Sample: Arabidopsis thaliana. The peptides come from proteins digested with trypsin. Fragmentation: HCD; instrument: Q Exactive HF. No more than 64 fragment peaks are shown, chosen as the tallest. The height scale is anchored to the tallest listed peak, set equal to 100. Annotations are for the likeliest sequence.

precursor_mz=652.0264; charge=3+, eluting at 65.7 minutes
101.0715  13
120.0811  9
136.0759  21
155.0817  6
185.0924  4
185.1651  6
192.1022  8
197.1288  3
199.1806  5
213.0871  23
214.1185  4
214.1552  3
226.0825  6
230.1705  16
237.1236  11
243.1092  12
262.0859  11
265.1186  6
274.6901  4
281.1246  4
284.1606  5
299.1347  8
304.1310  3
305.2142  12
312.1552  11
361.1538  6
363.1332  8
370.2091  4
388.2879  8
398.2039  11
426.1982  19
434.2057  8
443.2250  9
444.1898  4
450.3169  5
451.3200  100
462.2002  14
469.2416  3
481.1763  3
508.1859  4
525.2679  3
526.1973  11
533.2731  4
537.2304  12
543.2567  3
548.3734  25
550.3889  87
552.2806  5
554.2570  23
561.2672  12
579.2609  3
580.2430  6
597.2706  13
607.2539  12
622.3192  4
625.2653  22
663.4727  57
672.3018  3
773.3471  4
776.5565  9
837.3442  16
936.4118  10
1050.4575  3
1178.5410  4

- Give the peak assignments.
  y1 +K[+304.2071]: 451.3200
y2 +V: 550.3889
y3 +I: 663.4727
y4 +I: 776.5565
b2 +YT: 265.1186
b5 +GGM[+15.9949]: 526.1973
b6 +V: 625.2653
b8 +PD: 837.3442
b9 +V: 936.4118
b10 +N: 1050.4575
b3-18: 304.1310
b4-18: 361.1538
b5-64: 462.2002
b5-18: 508.1859
b6-64: 561.2672
b6-18: 607.2539
b8-64: 773.3471
a2: 237.1236
a6: 597.2706
internal-PD-28: 185.0924
internal-VP: 197.1288
internal-PD: 213.0871
internal-VN: 214.1185
internal-NQ: 243.1092
internal-GGM[+15.9949]: 262.0859
internal-VPD: 312.1552
internal-TGGM[+15.9949]: 363.1332
internal-PDVN: 426.1982
internal-PDVNQ: 554.2570
imm. Q: 101.0715
imm. Y: 136.0759
intact tag: 305.2142

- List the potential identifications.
  YTGGM[+15.9949]VPDVNQIIVK[+304.2071]
Match confidence: 99%

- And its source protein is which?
  Sedoheptulose-1,7-bisphosphatase, chloroplastic (At3g55800, P46283), residues 291 to 305 (shared; other genes: 1).